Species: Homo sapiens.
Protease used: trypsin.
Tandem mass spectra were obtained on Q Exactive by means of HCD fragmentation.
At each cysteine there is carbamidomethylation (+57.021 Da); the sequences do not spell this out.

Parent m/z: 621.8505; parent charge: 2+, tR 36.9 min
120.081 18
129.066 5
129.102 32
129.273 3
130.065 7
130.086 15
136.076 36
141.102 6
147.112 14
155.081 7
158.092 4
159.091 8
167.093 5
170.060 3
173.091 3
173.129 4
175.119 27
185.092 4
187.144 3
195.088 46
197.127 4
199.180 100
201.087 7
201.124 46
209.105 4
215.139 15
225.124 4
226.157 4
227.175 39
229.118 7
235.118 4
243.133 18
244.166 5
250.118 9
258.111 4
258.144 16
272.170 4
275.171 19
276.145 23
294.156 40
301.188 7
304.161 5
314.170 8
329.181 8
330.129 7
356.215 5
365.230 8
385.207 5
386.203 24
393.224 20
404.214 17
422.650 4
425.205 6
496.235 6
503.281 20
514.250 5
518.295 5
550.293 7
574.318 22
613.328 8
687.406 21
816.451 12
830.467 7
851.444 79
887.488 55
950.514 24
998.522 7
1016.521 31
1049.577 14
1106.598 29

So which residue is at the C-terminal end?
Lysine, written K.

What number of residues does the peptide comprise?
11 amino acid residues.

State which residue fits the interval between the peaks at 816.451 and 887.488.
The difference is 71.037, which corresponds to alanine (A), residue mass 71.037.

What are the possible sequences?
ILEAELAVEQK [almost certain]

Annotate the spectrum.
147.112: y1, 275.171: y2, 404.214: y3, 503.281: y4, 574.318: y5, 687.406: y6, 816.451: y7, 887.488: y8, 1016.521: y9, 227.175: b2, 356.215: b3, 129.102: y1-H2O, 130.086: y1-NH3, 258.144: y2-NH3, 386.203: y3-H2O, 998.522: y9-H2O, 950.514: b9-H2O, 199.180: a2, 613.328: prec-NH3^2, 173.091: internal-EA-CO, 201.087: internal-EA, 201.124: internal-VE-CO, 215.139: internal-LE-CO, 225.124: internal-LE-H2O, 229.118: internal-VE, 243.133: internal-LE, 258.111: internal-EQ, 314.170: internal-LEA, 330.129: internal-EAE, 385.207: internal-AELA

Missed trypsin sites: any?
None.